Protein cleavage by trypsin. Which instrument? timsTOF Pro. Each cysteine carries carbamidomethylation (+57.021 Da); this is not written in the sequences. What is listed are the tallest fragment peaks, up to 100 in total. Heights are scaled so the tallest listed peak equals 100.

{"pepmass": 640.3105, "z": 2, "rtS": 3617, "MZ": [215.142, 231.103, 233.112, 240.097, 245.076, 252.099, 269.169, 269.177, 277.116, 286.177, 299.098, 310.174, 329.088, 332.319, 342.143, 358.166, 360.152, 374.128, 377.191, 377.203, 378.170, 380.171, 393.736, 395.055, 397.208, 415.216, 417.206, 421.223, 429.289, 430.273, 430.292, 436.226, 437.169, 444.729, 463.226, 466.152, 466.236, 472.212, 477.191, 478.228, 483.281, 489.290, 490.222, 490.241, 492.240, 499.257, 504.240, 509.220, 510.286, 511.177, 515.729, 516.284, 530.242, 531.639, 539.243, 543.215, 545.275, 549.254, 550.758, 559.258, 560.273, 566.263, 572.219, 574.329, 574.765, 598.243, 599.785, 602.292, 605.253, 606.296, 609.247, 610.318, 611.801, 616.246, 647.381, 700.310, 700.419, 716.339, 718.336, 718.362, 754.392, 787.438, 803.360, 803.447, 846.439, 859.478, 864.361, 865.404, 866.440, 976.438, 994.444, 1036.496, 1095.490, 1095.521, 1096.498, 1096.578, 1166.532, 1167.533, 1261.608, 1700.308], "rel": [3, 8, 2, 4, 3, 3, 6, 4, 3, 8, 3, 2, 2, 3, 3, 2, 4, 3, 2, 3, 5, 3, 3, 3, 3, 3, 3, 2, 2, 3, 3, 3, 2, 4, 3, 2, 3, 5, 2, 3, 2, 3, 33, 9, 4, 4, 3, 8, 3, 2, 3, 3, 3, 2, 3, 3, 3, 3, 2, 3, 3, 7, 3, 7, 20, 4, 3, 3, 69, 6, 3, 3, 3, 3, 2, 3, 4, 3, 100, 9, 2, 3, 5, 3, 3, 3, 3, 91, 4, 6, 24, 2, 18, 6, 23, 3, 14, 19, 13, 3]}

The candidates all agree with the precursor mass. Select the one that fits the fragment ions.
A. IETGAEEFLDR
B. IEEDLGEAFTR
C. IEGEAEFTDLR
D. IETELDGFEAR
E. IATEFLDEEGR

Result: E, IATEFLDEEGR.

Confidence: 0.99
Fragment ions: y4 (490.22) | y5 (605.25) | y6 (718.34) | y7 (865.40) | y8 (994.44) | y9 (1095.49) | y10 (1166.53) | b3 (286.18) | b4 (415.22) | y4-H2O (472.21) | y8-H2O (976.44) | y9-H2O++ (539.24) | y10-H2O++ (574.77) | b4-H2O (397.21) | DE internal (245.08) | EF internal (277.12) | y9 M+1 (1096.50) | y10 M+1 (1167.53)